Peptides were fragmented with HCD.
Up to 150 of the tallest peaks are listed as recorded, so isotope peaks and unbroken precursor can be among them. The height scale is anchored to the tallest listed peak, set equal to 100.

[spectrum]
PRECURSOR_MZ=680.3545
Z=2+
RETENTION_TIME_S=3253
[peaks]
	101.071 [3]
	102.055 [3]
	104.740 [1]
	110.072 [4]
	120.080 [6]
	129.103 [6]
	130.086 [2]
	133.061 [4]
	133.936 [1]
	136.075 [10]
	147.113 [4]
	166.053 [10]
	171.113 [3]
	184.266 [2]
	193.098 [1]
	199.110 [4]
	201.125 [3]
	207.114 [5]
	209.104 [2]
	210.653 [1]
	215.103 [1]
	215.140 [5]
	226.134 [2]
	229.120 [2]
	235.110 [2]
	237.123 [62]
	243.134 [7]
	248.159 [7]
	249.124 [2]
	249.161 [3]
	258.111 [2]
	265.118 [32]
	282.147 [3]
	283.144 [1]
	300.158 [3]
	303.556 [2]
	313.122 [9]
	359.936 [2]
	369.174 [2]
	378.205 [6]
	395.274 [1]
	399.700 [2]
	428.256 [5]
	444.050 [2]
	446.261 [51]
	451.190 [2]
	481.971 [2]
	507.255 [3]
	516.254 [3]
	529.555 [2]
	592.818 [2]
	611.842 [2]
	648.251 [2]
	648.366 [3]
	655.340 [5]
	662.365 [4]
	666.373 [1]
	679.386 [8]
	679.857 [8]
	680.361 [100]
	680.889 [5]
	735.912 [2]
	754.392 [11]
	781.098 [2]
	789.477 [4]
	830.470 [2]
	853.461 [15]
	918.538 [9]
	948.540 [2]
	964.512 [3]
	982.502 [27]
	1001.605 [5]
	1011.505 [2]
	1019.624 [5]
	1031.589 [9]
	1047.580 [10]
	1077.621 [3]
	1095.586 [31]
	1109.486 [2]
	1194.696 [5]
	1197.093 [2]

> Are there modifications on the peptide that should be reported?
Yes, this peptide has oxidation on M11.

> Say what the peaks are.
166.05 is y1 +M[Oxidation], 313.12 is y2 +F, 754.39 is y6, 853.46 is y7 +V, 982.50 is y8 +E, 1095.59 is y9 +L, 265.12 is b2 +TY, 378.21 is b3 +L, 1047.58 is b9, 249.12 is y2-CH4SO, 1031.59 is y9-CH4SO, 237.12 is a2, 201.13 is int(EV-CO), 215.14 is int(LE-CO), 229.12 is int(EV), 243.13 is int(LE), 102.06 is imm(E), 120.08 is imm(F), 136.08 is imm(Y)

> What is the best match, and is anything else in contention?
TYLEVVRSVFM[Oxidation] - high

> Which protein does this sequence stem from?
E3 UFM1-protein ligase 1 (UFL1, O94874), residues 512 to 522.